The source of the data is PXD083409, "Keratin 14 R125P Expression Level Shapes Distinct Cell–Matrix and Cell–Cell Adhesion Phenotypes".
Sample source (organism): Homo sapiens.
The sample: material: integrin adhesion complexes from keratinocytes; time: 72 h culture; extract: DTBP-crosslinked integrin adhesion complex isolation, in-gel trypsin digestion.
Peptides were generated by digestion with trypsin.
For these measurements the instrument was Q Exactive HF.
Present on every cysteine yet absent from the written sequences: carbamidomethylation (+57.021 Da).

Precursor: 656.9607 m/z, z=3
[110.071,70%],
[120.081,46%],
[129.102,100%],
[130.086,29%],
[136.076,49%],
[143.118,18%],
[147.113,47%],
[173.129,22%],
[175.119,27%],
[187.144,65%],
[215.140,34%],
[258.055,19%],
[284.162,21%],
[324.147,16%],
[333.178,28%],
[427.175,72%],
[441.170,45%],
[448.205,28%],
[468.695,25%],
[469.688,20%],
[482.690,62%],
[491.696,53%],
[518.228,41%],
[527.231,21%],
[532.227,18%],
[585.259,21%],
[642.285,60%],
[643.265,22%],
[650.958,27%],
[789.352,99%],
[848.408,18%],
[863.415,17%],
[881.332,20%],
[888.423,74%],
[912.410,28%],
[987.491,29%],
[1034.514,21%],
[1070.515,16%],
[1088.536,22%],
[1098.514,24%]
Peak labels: 110.071 [imm H], 120.081 [imm F], 129.102 [y1-H2O+], 130.086 [y1-NH3+], 147.113 [y1+], 258.055 [b2+], 324.147 [internal WH], 333.178 [y3+], 441.170 [b7++], 448.205 [y4+], 482.690 [b8-H2O++], 491.696 [b8++], 532.227 [b9-H2O++], 585.259 [y5+], 642.285 [y6+], 650.958 [parent-H2O+++], 789.352 [y7+], 881.332 [b7+], 888.423 [y8+], 987.491 [y9+], 1088.536 [y10+]
Candidate peptides: {"CN[-17.0265]DGKWHTVVFGHDGEK": "moderate"}
Measured neutral mass: 1967.860 Da